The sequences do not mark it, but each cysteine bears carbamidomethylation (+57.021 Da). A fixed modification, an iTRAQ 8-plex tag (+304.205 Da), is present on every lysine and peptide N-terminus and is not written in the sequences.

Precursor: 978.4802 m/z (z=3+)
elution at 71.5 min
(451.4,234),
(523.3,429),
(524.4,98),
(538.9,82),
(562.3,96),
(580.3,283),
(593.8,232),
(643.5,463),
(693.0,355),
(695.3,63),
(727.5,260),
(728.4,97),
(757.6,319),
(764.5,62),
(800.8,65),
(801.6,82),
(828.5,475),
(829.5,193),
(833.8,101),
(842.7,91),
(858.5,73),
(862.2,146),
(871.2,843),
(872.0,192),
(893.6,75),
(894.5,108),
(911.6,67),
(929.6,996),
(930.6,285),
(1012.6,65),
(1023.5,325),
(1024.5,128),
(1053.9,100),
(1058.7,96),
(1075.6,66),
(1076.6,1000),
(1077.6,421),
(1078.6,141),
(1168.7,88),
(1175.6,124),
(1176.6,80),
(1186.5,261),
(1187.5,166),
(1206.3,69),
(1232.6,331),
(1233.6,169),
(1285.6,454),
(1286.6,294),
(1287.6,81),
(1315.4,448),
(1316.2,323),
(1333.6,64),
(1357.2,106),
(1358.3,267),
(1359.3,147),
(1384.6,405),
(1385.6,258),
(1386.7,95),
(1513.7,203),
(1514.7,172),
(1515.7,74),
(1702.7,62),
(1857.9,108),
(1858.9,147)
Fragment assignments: y1+ 451.4, y3+ 727.5, y4+ 828.5, y6+ 1076.6, y6++ 538.9, y7+ 1175.6, y8+ 1232.6, y9+ 1333.6, b10+ 1384.6, b10++ 693.0, b11+ 1513.7, b11++ 757.6, b12++ 800.8, b15+ 1857.9, b17++ 1053.9, y2-H2O+ 562.3, y5-H2O+ 911.6, y6-H2O+ 1058.7, b14-H2O++ 871.2, b19-H2O++ 1168.7, y5+ or b15++ 929.6, y3+ M+1 728.4, y4+ M+1 829.5, y6+ M+1 1077.6, y7+ M+1 1176.6, y8+ M+1 1233.6, b10+ M+1 1385.6, b11+ M+1 1514.7, b15+ M+1 1858.9
Best candidate: WGDAGAEYVMESTGVFTTM(+15.99)EK [strong]
Mods: oxidation on M19 | Mass error: +3.5 ppm | Intensity explained: 55% | Bonds covered: 9 of 20 | Protein: Glyceraldehyde-3-phosphate dehydrogenase (Gapdh, E9PTV9) | Measured neutral mass: 2932.419 Da

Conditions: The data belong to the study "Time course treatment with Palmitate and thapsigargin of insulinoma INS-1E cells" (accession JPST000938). The specimen is from Rattus rattus. The sample: material: INS-1E insulinoma cells; strain: INS-1E. Proteins were subjected to digestion with trypsin. Instrument and fragmentation method: LTQ Orbitrap Velos, CID. Low-resolution MS/MS; allow 0.5 m/z on fragment masses.